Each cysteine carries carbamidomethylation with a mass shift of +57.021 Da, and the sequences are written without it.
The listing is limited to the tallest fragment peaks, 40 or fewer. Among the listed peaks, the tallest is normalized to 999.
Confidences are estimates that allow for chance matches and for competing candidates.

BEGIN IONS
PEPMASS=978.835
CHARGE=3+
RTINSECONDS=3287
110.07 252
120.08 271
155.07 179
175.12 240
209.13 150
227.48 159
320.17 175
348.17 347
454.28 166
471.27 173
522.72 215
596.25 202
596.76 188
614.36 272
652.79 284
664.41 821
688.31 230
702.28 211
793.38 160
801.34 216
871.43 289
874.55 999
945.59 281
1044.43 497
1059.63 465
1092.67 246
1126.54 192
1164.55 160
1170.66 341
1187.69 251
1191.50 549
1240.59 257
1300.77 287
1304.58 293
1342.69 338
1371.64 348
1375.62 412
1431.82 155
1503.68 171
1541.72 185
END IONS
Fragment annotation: {"y4": 454.28, "y6": 664.41, "y8": 874.55, "y9": 945.59, "y10": 1059.63, "y11": 1187.69, "y12": 1300.77, "y13": 1431.82, "b6": 702.28, "b7": 801.34, "b9": 1044.43, "b9(2+)": 522.72, "b10": 1191.50, "b10(2+)": 596.25, "b11": 1304.58, "b11(2+)": 652.79, "b12": 1375.62, "b12(2+)": 688.31, "b13": 1503.68, "y11-17": 1170.66, "H immonium": 110.07, "F immonium": 120.08}
Likeliest peptide: DFSSHQVNEFLAQMLQNAPLPLGHIK
How sure: 0.99
Also possible: none in contention
Explained intensity: 65%; Backbone bonds with an ion: 14 of 25; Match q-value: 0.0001; From protein: Leukotriene A-4 hydrolase (LTA4H, Q3SZH7); Location: 494-519; Protein's organism: Bos taurus

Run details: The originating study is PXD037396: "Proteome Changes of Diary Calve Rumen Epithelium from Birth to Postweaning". Organism of origin: Bos taurus. The proteins underwent trypsin digestion. Acquisition details: instrument Q Exactive HF, fragmentation HCD.